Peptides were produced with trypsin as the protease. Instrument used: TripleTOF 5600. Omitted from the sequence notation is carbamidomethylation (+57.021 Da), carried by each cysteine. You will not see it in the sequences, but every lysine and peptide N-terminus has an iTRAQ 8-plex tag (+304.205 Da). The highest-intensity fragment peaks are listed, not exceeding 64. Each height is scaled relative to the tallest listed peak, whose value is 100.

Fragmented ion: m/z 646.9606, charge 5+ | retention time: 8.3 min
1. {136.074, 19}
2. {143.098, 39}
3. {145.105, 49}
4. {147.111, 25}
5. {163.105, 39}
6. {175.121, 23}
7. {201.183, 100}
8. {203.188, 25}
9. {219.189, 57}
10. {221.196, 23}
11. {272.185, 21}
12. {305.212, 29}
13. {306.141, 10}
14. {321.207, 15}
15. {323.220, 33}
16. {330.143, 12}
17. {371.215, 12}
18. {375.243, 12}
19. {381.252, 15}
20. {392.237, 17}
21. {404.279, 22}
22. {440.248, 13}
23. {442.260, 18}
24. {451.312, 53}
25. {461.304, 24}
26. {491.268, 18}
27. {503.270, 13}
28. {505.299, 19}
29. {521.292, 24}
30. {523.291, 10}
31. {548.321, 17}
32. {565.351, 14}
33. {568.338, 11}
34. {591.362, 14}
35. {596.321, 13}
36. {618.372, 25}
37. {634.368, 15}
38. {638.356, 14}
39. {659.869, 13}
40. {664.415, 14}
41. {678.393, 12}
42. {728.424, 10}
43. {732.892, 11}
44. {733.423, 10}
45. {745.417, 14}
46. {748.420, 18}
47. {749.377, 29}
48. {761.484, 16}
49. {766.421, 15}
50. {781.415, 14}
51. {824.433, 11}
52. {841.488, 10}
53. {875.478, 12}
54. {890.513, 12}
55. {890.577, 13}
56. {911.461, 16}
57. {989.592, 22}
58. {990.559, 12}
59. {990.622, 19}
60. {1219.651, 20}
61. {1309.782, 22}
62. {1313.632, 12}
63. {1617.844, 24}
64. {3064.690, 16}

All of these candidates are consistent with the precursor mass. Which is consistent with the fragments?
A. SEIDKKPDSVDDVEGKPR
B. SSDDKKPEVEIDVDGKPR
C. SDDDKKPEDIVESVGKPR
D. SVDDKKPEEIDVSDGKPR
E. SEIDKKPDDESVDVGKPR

Answer: A
Matching b and y ions: 12 for A, 4 for B, 4 for C, 4 for D and 8 for E.

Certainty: 99%
Matched peaks:
y1	175.12
tag ion	305.21
y4^2+	381.25
b1	392.24
y9^3+	440.25
b2-H2O	503.27
b2	521.29
b5^2+	591.36
b3	634.37
y9^2+	659.87
y4	761.48
y6	989.59
y8	1219.65
y12	1617.84